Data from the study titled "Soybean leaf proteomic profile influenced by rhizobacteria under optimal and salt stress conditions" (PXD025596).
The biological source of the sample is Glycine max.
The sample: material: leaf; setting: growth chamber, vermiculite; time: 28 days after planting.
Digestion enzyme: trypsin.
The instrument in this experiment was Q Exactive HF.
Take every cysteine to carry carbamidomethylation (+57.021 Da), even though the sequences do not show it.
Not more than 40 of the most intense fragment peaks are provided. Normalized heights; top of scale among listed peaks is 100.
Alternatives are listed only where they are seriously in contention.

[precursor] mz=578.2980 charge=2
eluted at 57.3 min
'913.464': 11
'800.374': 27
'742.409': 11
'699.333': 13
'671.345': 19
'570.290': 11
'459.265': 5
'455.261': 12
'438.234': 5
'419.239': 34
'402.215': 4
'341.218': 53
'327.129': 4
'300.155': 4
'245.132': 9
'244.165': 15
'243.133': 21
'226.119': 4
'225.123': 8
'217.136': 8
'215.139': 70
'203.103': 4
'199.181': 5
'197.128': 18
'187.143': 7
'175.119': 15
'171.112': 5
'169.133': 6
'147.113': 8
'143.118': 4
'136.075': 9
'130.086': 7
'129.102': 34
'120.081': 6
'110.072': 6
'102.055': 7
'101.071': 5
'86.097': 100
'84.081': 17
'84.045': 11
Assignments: 86.10: imm L/I, 215.14: a2, 341.22: y3, 129.10: y1-18, 800.37: y7, 243.13: b2, 84.08: imm K-17, 244.17: y2, 699.33: y6, 455.26: y4, 84.05: imm E-18, 913.46: y8, 570.29: y5, 147.11: y1, 225.12: b2-18, 102.06: a1, 130.09: y1-17, 438.23: y4-17, 327.13: DNP internal
What it could be:
- ELLTEDNPPK | 99%
Modifications: none; Formula: C50H82N12O19; Calculated monoisotopic mass: 1154.5819 Da; Matched intensity: 70%; Residues whose order the peaks leave open: E1-L2